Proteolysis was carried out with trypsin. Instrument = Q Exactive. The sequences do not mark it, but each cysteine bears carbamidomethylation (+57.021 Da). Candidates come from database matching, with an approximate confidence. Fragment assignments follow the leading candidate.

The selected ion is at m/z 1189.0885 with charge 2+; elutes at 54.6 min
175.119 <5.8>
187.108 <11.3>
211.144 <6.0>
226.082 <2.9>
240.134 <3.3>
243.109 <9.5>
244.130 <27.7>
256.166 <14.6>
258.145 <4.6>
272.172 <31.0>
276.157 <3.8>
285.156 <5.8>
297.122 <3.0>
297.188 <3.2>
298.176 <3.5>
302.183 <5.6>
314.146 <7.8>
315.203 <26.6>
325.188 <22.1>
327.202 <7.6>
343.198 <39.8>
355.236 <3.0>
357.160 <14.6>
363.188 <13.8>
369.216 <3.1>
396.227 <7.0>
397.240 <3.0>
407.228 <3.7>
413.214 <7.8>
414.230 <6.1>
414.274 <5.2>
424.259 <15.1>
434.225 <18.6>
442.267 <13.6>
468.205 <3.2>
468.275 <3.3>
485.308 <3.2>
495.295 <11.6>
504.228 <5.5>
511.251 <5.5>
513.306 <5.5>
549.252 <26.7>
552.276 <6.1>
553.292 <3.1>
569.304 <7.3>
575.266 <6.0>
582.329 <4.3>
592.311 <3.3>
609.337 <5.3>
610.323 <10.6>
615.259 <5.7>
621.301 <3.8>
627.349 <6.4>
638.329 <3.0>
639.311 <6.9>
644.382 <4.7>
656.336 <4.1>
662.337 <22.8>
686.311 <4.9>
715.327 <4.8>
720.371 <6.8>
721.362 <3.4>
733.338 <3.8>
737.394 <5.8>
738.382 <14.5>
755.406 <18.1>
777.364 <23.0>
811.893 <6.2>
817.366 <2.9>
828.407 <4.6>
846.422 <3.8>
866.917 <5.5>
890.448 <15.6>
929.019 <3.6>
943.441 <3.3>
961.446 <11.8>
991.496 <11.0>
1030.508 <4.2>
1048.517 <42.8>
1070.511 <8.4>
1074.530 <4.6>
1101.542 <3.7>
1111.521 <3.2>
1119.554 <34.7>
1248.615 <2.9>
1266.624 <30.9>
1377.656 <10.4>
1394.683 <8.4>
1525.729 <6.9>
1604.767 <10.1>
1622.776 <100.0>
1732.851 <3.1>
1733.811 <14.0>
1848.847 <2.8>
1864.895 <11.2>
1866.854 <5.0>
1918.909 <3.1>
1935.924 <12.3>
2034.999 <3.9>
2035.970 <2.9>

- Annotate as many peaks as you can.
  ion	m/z
b2	187.11
NQ internal	243.11
b3	244.13
VGV internal	256.17
y2-H2O	258.15
y2	276.16
VAN internal	285.16
ANQ internal	314.15
a4	315.20
b4-H2O	325.19
GVVA internal	327.20
b4	343.20
VGVV internal	355.24
QPM internal	357.16
y3	363.19
VANQ internal	413.21
a5	414.27
b5-H2O	424.26
y4	434.23
b5	442.27
a6	485.31
b6-H2O	495.30
PMQF internal	504.23
b6	513.31
y5	549.25
PMQFA internal	575.27
b7-H2O	609.34
b7-NH3	610.32
b7	627.35
y6	662.34
b8-H2O	737.39
b8-NH3	738.38
b8	755.41
y7	777.36
y15²⁺	811.89
y16-H2O²⁺	866.92
y8	890.45
y9	991.50
y10-H2O	1030.51
y10	1048.52
y11-H2O	1101.54
y11	1119.55
y12-H2O	1248.62
y12	1266.62
y13-NH3	1377.66
y13	1394.68
y14	1525.73
y15-H2O	1604.77
y15	1622.78
y16-NH3	1733.81
y18	1935.92
y19	2035.00

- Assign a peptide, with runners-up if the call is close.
  #1 SVGVVANQPMQFAGTLDIDASEK: almost certain

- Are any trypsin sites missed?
  Missed cleavages: none.

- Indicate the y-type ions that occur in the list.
  y2, y3, y4, y5, y6, y7, y8, y9, y10, y11, y12, y13, y14, y15, y18 and y19.

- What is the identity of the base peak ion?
  The identity of the m/z 1622.776 peak is y15: the last 15 residues (PMQFAGTLDIDASEK), charge 1+.